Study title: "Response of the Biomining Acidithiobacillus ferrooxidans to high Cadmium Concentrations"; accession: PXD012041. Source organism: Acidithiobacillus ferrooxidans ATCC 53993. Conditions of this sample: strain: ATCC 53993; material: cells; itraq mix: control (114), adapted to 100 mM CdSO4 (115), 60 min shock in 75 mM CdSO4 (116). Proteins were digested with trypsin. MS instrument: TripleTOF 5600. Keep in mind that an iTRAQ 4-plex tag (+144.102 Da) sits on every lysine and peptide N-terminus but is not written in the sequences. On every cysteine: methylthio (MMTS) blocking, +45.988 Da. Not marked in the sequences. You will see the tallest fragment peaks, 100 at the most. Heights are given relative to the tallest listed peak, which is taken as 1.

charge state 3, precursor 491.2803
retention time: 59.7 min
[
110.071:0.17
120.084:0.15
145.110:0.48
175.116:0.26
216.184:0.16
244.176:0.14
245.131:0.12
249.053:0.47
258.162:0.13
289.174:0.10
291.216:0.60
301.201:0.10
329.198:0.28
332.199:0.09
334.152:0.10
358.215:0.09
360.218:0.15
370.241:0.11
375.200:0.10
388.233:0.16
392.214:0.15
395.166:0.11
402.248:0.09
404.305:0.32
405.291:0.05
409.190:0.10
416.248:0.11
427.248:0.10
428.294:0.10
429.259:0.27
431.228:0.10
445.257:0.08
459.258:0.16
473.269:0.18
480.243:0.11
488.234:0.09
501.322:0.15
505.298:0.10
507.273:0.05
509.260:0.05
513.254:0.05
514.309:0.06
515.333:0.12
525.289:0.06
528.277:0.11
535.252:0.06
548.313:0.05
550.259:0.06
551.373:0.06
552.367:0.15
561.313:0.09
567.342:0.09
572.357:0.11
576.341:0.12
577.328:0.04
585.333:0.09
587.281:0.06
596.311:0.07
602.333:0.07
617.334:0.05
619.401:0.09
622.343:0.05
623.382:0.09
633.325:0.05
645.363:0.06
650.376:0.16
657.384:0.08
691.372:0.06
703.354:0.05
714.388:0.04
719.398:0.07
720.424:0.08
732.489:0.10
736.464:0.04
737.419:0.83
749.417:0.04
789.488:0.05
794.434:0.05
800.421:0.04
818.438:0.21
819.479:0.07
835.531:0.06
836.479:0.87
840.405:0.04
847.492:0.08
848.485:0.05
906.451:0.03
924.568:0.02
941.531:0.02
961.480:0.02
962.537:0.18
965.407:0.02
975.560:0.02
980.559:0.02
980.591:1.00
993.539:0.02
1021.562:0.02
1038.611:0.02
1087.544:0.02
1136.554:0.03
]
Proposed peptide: VARWTGHGATK
Confidence: 90%
Modifications: only the fixed ones
Formula: C60[13C]6H106N20[15N]2O16
Monoisotopic mass: 1470.8299 Da
Matched intensity: 15%
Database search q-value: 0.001
Protein match: Gamma-glutamyl-gamma-aminobutyrate hydrolase family protein (DN052_08990, A0A2W1K223)
Precursor neutral mass: 1470.819 Da
Residues the ladder does not order: A2-W4, G6-T10
Peak labels:
imm. H	110.071
intact tag	145.110
a1	216.184
b1	244.176
y1	291.216
b4++	329.198
b4	657.384
y6	714.388